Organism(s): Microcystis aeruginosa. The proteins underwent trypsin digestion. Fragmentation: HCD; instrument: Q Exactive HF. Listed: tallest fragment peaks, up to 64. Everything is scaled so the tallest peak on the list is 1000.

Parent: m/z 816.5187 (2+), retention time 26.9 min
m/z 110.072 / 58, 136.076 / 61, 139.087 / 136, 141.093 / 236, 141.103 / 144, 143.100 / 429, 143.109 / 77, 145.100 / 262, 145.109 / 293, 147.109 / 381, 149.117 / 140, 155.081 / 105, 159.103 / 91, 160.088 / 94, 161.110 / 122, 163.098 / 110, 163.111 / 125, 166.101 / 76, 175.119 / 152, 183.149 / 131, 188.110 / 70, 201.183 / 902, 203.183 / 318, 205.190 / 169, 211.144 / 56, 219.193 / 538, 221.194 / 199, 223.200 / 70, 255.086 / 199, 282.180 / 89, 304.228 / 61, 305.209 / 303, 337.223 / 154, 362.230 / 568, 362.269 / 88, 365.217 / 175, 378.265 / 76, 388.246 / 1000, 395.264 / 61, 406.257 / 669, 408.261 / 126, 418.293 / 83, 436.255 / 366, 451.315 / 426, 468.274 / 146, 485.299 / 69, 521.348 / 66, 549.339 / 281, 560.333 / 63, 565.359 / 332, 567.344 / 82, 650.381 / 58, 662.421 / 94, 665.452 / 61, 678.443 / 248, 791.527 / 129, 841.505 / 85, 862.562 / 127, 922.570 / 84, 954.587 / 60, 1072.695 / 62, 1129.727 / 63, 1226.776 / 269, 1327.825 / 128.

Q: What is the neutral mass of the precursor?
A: Result 1631.023 Da; calc: (m/z − 1.00728) × 2.

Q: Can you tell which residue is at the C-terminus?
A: Lysine (K).

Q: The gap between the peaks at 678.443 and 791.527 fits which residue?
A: The interval measures 113.084 and matches leucine or isoleucine (L/I), residue mass 113.084.

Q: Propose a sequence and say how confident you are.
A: (itraq8)-TPGPIAIINK(itraq8) - 99%

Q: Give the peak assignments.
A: int(PIA) (282.180), cleaved tag (305.209), int(PGPI) (365.217), a1 (378.265), int(PIAI) (395.264), b1 (406.257), int(PGPIA) (436.255), y1 (451.315), b2-H2O (485.299), int(PGPIAI) (549.339), b3 (560.333), y2 (565.359), y3 (678.443), y4 (791.527), b6 (841.505), y5 (862.562), b7 (954.587), y7 (1072.695), y8 (1129.727), y9 (1226.776)